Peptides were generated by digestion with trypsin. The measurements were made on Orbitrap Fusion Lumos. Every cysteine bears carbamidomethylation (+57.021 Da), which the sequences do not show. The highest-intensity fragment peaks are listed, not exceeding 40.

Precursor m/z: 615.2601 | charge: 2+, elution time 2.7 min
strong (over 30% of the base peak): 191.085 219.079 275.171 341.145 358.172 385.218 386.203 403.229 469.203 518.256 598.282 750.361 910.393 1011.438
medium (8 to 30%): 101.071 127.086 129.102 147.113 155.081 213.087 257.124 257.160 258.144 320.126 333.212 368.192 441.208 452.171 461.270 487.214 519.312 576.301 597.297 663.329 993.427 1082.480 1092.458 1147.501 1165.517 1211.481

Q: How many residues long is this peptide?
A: It has 11 residues.

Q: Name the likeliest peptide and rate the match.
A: M(ox)ATCSSDQSVK
Confidence: very strong
Other possibilities: none close

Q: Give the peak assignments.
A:
147.113 → y1
333.212 → y3
461.270 → y4
576.301 → y5
663.329 → y6
750.361 → y7
910.393 → y8
1011.438 → y9
1082.480 → y10
219.079 → b2
320.126 → b3
129.102 → y1-H2O
993.427 → y9-H2O
155.081 → b2-CH4SO
191.085 → a2
101.071 → imm Q

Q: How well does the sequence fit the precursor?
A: m/z (calc) = 615.2605; error = -0.6 ppm.

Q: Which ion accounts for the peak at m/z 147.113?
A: The ion y1 accounts for m/z 147.113: the last residue (K), charge 1+.

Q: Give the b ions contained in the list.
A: b2 and b3.